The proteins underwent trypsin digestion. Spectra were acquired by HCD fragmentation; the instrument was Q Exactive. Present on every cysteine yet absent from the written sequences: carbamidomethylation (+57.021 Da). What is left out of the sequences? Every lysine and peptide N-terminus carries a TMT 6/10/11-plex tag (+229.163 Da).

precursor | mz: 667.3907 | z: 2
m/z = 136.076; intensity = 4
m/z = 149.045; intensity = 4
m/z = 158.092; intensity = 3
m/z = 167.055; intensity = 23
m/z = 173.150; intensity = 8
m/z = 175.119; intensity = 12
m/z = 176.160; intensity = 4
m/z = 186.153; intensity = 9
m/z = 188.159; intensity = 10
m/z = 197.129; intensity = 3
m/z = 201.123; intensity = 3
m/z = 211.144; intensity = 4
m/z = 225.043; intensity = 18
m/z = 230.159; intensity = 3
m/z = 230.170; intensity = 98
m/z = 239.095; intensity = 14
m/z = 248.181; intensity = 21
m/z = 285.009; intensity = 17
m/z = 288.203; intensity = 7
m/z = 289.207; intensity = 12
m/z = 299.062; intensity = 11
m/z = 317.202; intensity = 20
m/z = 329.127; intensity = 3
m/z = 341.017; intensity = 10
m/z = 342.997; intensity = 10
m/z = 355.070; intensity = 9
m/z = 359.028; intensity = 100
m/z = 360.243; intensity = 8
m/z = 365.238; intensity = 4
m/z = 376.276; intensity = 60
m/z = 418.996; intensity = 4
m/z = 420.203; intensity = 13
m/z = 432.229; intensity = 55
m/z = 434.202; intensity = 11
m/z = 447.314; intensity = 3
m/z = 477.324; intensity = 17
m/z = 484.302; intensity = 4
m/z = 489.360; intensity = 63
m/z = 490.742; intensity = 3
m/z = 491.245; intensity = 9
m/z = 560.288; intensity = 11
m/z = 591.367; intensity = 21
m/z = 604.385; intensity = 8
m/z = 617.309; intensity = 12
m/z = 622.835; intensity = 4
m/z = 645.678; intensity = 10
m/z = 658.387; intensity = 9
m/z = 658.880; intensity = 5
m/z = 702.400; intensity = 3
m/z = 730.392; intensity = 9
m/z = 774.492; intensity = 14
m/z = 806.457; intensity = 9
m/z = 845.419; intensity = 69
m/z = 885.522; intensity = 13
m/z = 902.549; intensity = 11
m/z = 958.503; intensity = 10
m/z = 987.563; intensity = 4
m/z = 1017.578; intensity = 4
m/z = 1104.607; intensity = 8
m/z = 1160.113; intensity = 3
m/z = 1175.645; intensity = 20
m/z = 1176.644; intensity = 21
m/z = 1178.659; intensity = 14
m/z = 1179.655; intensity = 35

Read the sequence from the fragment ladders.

The precursor sits at m/z 667.3907 with charge 2+, so the neutral mass is 1332.767 Da.

y series | from C-terminus | start H2O + H+ (19.018):
y1 376.276: +357.258 = K(+229.16)
y2 489.360: +113.084 = L/I
y3 604.385: +115.025 = D
y5 774.492: +170.107 = perhaps A + V, or G + L/I (order unknown)
y6 902.549: +128.057 = Q
y7 1017.578: +115.029 = D
From the last y ion to the intact peptide (MH+): 316.20 = S with the terminal +229.16

Beginning at a proton (1.007), read the b ions from the N-terminus:
b1 317.202: +316.195 = S with the terminal +229.16
b2 432.229: +115.027 = D
b3 560.288: +128.059 = Q
b4 617.309: +57.021 = G
b5 730.392: +113.083 = L/I
b6 845.419: +115.027 = D
b7 958.503: +113.084 = L/I
Going from the last b ion to the whole peptide (MH+ minus water): 357.26 = K(+229.16)

The sequence assigned to this spectrum is SDQGLDIK, and its computed mass is 1332.765 Da. The mass differences alone cannot distinguish L from I.

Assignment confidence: near certain
Fragment annotation:
m/z 230.170: tag ion
m/z 845.419: b6
m/z 489.360: y2
m/z 376.276: y1
m/z 432.229: b2
m/z 317.202: b1
m/z 774.492: y5
m/z 885.522: y6-NH3
m/z 617.309: b4
m/z 289.207: a1
m/z 902.549: y6
m/z 560.288: b3
m/z 958.503: b7
m/z 730.392: b5
m/z 658.387: p-H2O++
m/z 604.385: y3
m/z 658.880: p-NH3++
m/z 1017.578: y7
m/z 702.400: a5